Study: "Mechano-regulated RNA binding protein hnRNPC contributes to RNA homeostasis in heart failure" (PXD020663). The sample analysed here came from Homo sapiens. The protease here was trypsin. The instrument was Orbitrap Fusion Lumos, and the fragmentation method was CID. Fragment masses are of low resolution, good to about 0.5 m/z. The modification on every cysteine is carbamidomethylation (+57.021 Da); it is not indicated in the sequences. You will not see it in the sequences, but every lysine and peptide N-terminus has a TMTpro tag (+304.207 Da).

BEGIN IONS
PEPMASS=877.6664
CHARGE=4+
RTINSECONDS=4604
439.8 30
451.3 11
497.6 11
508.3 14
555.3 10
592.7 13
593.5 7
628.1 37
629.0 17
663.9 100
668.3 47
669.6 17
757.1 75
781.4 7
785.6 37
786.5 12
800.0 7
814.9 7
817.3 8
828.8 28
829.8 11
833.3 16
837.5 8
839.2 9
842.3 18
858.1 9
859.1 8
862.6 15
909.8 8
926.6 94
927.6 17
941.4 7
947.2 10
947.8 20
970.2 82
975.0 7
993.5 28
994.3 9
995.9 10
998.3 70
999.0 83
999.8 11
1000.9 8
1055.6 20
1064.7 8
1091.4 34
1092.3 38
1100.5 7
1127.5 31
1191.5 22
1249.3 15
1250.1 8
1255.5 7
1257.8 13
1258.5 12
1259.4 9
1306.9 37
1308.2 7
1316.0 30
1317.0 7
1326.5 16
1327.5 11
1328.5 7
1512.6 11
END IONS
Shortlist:
  SQCCSSLGAAWGSPCTLCQVDPICGK (very strong, 99%)
Modified residues: only the fixed ones | Molecular formula: C133[13C]14H237N37[15N]4O47S5 | Calculated mass: 3506.6370 Da | Mass error: -0.1 ppm | Explained intensity: 64% | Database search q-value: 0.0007 | Organism: Homo sapiens | Measured neutral mass: 3506.636 Da | Order taken from the database: S1-L7, G8-A9, P14-L17, C18-Q19
Labelled peaks: 439.8 -> y5++, 451.3 -> y1, 497.6 -> y6++, 508.3 -> y2, 663.9 -> b10++, 668.3 -> y3, 757.1 -> b11++, 781.4 -> y4, 785.6 -> b12++, 828.8 -> b13++, 926.6 -> y13++, 970.2 -> y14++, 993.5 -> y6, 994.3 -> y6 isotope, 998.3 -> y15++, 1055.6 -> b17-H2O++, 1064.7 -> b17++, 1091.4 -> y16++, 1092.3 -> y7, 1127.5 -> b7, 1191.5 -> y19++, 1249.3 -> b20-H2O++, 1255.5 -> b9, 1258.5 -> b20++, 1316.0 -> b21++, 1326.5 -> b10, 1327.5 -> b10 isotope, 1512.6 -> b11